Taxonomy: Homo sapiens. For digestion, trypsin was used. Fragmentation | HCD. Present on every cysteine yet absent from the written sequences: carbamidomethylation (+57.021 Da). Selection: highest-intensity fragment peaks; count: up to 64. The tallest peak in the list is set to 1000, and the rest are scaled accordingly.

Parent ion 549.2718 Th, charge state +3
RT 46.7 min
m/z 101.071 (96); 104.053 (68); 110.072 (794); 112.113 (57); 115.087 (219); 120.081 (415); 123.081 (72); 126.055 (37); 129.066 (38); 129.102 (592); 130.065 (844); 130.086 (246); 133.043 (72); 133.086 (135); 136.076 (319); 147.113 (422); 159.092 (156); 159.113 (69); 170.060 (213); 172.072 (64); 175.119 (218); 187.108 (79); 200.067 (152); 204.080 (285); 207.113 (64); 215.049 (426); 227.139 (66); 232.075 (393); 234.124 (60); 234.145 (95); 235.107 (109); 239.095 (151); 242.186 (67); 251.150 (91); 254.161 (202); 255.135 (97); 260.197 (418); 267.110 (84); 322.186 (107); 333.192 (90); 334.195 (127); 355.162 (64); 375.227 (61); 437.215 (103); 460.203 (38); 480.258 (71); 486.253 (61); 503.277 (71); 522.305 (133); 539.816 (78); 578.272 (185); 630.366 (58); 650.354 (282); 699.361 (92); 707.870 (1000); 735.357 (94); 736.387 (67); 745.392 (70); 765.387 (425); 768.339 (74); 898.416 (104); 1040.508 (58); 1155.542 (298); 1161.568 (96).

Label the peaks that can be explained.
101.071 Q immonium, 120.081 F immonium, 129.102 y1-H2O+, 130.086 y1-NH3+, 133.043 C(cam) immonium, 147.113 y1+, 204.080 a2+, 232.075 b2+, 242.186 y2-H2O+, 260.197 y2+, 375.227 y3+, 480.258 PRPE internal, 486.253 y4-NH3+, 503.277 y4+, 650.354 y5+, 699.361 y12-NH3++, 707.870 y12++, 765.387 y6+, 768.339 b7+, 1161.568 y10+

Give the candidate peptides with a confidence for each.
ACPRPEGLN[Deamidated]FQDLK [0.99]

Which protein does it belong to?
Replication protein A 32 kDa subunit (RPA2, P15927), residues 218 to 231.